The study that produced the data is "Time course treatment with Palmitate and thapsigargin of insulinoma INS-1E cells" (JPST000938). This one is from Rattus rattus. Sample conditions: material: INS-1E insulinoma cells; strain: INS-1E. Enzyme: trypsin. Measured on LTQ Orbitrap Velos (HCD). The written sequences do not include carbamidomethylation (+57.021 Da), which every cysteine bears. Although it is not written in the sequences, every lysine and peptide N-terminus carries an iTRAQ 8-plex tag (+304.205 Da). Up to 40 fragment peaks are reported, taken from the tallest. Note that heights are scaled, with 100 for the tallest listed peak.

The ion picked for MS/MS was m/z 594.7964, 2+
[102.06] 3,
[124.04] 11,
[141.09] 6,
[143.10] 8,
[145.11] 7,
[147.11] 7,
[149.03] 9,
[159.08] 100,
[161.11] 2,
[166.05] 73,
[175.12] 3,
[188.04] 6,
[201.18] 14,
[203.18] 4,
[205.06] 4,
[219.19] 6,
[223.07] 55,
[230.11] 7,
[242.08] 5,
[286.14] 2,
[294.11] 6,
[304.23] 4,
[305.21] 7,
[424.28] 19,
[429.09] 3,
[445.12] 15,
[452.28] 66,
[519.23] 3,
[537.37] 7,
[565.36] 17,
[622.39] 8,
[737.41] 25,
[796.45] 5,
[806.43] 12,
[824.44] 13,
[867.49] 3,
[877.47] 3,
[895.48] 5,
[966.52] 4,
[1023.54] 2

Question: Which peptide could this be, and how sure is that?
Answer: {"FLGDSAAGM[Oxidation]": 0.99}

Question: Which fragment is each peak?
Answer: y1 166.05, y2 223.07, y3 294.11, b1 452.28, b2 565.36, b3 622.39, b4 737.41, b5 824.44, b6 895.48, b7 966.52, b8 1023.54, y1-64 102.06, y2-64 159.08, y2-18 205.06, y3-64 230.11, b5-18 806.43, b6-18 877.47, a1 424.28, a2 537.37, a5 796.45, a6 867.49, internal LGD 286.14, whole tag 305.21

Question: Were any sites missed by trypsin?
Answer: Missed sites: 0.

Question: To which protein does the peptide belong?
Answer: Hypoxia up-regulated protein 1 (Hyou1, Q63617, Rattus norvegicus), residues 80 to 88.